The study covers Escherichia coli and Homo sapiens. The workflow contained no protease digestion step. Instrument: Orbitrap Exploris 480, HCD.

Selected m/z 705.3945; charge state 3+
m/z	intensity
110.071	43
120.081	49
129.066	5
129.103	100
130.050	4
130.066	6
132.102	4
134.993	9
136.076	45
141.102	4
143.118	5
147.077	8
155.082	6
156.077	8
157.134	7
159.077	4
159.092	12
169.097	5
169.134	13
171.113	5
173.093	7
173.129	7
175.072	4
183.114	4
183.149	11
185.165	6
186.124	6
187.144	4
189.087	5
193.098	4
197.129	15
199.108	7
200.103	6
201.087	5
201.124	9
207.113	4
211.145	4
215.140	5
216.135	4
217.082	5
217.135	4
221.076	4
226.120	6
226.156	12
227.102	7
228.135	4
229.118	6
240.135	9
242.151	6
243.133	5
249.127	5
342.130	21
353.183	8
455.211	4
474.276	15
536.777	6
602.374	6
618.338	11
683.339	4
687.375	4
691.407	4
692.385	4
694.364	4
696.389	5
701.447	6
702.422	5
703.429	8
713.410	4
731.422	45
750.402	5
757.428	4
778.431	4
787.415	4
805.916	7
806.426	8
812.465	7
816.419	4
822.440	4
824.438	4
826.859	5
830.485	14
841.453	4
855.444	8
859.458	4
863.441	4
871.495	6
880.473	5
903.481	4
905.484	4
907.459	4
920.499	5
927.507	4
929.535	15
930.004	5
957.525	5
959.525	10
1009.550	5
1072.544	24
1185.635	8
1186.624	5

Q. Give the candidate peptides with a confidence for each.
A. GARVYALPEDLVEVKPKMV (prob. 99%)

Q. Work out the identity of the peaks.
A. 129.066 is b2, 136.076 is immonium Y, 249.127 is y2, 342.130 is internal PED, 474.276 is y4, 536.777 is b10^2, 602.374 is y5, 618.338 is b6, 692.385 is y12^2, 701.447 is y6, 703.429 is a7, 713.410 is b7-H2O, 731.422 is b7, 812.465 is y7-H2O, 830.485 is y7, 957.525 is b9, 1072.544 is b10, 1185.635 is b11

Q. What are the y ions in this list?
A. y2, y4, y5, y6, y7 and y12.

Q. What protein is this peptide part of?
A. Plastin-3 (PLS3, P13797, Homo sapiens), residues 597 to 615.

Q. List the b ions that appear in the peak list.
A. b2, b6, b7, b9, b10 and b11.

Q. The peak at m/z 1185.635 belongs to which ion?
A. Assignment for m/z 1185.635: b11, i.e. the first 11 residues (GARVYALPEDL), charge 1+.